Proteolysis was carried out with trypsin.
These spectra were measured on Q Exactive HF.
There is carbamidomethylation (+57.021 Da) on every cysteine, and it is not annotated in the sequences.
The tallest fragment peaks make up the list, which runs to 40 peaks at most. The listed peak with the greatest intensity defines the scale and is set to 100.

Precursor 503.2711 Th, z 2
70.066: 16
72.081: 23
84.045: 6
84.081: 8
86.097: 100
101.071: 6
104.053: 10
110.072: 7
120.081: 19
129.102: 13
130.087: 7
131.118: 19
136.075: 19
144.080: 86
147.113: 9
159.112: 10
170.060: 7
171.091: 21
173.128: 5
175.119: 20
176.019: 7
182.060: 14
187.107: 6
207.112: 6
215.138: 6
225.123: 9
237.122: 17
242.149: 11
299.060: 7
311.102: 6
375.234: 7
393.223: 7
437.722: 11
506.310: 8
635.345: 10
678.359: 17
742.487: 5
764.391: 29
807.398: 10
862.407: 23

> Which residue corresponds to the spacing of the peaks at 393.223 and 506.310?
A gap of 113.087 fits leucine or isoleucine (L/I), residue mass 113.084.

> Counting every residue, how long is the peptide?
Length: 8 residues.

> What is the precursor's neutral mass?
1004.528 Da, the result of (m/z minus 1.00728) times 2.

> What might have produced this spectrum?
LQEELFAR
ID confidence: secure
Also possible: nothing close

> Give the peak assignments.
Imm-E-H2O 84.05
Imm-L/I 86.10
Imm-Q 101.07
Imm-F 120.08
y1 175.12
b2-NH3 225.12
b2 242.15
y3 393.22
y7-H2O++ 437.72
y4 506.31
y5 635.35
y6 764.39

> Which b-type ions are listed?
b2.

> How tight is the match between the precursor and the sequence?
The m/z should be 503.2718 in theory, so the error is -1.4 ppm.

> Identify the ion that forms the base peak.
m/z 86.097 represents Imm-L/I, namely the immonium ion of leucine or isoleucine.

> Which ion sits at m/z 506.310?
Ion y4 is the peak at m/z 506.310: the last 4 residues (LFAR), charge 1+.